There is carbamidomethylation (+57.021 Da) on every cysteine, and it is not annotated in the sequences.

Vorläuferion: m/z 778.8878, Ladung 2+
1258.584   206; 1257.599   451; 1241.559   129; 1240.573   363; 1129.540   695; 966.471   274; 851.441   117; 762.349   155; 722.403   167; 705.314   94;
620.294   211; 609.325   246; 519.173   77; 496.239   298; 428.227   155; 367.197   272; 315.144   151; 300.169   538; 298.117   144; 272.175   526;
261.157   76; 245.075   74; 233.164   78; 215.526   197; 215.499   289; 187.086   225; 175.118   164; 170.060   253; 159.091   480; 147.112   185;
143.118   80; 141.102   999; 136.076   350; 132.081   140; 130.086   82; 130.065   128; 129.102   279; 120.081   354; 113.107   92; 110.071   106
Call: IWQYDELLEGYK
Confidence in the match: high, 99%
PTMs: none
Monoisotopic mass: 1555.7559 Da
Bonds covered: 9 of 11
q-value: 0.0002
Measured neutral mass: 1555.761 Da
Order taken from the database: I1-W2, G10-Y11
What each peak is: 147.11: y1 | 367.20: y3 | 496.24: y4 | 609.33: y5 | 722.40: y6 | 851.44: y7 | 966.47: y8 | 1129.54: y9 | 1257.60: y10 | 300.17: b2 | 428.23: b3 | 129.10: y1-H2O | 130.09: y1-NH3 | 1240.57: y10-NH3 | 620.29: y10-H2O(2+) | 272.18: a2 | 245.08: internal DE | 315.14: internal WQ | 136.08: immonium Y | 159.09: immonium W

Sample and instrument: The protein sample was treated with trypsin for digestion. How were the spectra acquired? On Q Exactive HF-X, using HCD.